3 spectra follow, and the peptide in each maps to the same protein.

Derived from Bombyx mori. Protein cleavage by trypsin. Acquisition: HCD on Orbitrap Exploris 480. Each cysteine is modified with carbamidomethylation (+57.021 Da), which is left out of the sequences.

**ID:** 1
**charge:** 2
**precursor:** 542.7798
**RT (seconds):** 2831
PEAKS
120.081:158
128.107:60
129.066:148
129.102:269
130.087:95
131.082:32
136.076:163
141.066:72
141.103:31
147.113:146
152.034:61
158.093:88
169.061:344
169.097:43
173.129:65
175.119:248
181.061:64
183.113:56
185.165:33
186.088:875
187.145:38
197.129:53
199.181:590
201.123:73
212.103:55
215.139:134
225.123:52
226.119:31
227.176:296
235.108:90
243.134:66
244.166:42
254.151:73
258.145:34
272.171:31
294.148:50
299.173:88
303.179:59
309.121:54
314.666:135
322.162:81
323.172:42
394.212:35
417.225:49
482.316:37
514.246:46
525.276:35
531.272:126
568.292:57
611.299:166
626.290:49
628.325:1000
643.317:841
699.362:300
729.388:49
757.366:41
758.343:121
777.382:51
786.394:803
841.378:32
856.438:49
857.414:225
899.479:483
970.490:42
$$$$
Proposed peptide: GQLSAPPQMR, probability 0.90
Assignments: 175.119 [y1], 531.272 [y4], 628.325 [y5], 314.666 [y5^2], 699.362 [y6], 786.394 [y7], 899.479 [y8], 186.088 [b2], 299.173 [b3], 514.246 [y4-NH3], 611.299 [y5-NH3], 169.061 [b2-NH3], 158.093 [a2], 141.103 [int(AP-CO)], 169.097 [int(AP)], 173.129 [int(LS-CO)], 183.113 [int(LS-H2O)], 201.123 [int(LS)], 226.119 [int(PQ)], 323.172 [int(PPQ)], 394.212 [int(APPQ)]

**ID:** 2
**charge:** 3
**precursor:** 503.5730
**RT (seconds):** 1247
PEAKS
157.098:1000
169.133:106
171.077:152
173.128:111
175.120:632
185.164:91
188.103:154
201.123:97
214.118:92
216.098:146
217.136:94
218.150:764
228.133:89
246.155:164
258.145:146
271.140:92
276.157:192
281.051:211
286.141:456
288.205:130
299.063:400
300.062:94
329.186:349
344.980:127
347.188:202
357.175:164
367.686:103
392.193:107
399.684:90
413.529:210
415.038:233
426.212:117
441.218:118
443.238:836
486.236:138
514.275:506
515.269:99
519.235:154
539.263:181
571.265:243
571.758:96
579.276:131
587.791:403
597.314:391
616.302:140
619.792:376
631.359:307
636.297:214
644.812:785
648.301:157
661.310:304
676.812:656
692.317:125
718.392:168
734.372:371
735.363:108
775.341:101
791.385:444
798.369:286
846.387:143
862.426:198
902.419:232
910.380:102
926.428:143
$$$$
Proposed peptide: GVGGPSQQHM(ox)APGNR, probability 0.99
Assignments: 175.120 [y1], 443.238 [y4], 514.275 [y5], 661.310 [y6], 798.369 [y7], 926.428 [y8], 571.265 [y10^2], 619.792 [y11^2], 648.301 [y12^2], 676.812 [y13^2], 157.098 [b2], 214.118 [b3], 271.140 [b4], 426.212 [y4-NH3], 597.314 [y6-CH4SO], 734.372 [y7-CH4SO], 862.426 [y8-CH4SO], 519.235 [y9-NH3^2], 539.263 [y10-CH4SO^2], 587.791 [y11-CH4SO^2], 616.302 [y12-CH4SO^2], 644.812 [y13-CH4SO^2]

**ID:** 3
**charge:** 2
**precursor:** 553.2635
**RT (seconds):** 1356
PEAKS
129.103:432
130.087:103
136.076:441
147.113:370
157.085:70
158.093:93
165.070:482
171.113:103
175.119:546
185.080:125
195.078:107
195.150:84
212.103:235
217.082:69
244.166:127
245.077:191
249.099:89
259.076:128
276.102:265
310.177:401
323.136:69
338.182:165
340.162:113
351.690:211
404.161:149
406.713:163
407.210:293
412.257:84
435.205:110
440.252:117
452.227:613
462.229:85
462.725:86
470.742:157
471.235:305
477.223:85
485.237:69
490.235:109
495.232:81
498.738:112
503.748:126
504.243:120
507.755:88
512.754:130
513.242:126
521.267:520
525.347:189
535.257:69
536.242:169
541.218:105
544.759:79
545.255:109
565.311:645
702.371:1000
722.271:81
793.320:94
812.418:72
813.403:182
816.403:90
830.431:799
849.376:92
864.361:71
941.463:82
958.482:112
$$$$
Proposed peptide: M(ox)QQHINYR, probability 0.99
Assignments: 175.119 [y1], 338.182 [y2], 452.227 [y3], 565.311 [y4], 702.371 [y5], 351.690 [y5^2], 830.431 [y6], 958.482 [y7], 276.102 [b2], 404.161 [b3], 541.218 [b4], 158.093 [y1-NH3], 435.205 [y3-NH3], 813.403 [y6-NH3], 941.463 [y7-NH3], 471.235 [y7-NH3^2], 212.103 [b2-CH4SO], 259.076 [b2-NH3], 340.162 [b3-CH4SO], 477.223 [b4-CH4SO], 521.267 [precursor-CH4SO^2], 136.076 [Imm-Y]

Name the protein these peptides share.
Sm protein B (778458, Q2F5W1).

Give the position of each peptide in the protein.
MQQHINYR (9-16), GVGGPSQQHMAPGNR (129-143), GQLSAPPQMR (144-153).

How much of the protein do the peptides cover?
The sequence coverage is 33 of 187 residues, equal to 18%.